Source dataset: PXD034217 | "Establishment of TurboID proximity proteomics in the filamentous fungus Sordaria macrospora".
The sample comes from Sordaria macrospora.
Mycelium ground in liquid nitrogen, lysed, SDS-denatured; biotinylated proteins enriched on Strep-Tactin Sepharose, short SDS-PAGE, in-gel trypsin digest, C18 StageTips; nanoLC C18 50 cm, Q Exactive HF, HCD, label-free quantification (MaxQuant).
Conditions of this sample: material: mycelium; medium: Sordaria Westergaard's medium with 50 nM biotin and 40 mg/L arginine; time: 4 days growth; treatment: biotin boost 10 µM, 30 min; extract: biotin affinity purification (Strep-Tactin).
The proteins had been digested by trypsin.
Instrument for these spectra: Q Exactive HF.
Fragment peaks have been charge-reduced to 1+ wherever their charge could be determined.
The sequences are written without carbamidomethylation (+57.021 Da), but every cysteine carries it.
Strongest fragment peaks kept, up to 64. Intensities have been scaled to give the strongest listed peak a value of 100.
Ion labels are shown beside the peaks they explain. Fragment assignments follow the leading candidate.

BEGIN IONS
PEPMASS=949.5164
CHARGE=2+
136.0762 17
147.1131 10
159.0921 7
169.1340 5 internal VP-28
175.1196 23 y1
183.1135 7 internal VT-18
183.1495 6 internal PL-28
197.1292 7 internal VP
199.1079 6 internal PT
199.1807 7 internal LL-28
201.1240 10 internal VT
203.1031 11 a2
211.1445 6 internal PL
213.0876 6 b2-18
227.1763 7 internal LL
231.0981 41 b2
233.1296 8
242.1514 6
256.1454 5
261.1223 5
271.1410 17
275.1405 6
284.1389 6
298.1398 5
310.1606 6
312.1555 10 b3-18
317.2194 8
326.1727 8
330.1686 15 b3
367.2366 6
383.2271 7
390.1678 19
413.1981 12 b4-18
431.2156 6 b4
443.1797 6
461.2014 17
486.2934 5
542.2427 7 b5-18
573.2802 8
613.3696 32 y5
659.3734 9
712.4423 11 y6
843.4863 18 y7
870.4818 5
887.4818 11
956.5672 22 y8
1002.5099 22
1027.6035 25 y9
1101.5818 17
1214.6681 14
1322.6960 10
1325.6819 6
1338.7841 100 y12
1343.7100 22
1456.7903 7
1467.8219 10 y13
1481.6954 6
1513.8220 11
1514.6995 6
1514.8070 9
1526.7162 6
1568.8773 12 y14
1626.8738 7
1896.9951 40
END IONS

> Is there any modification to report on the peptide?
No modification to report.

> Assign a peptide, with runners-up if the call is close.
TEVTEPTLALMVPLLDR (confident)

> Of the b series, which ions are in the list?
b2, b3 and b4.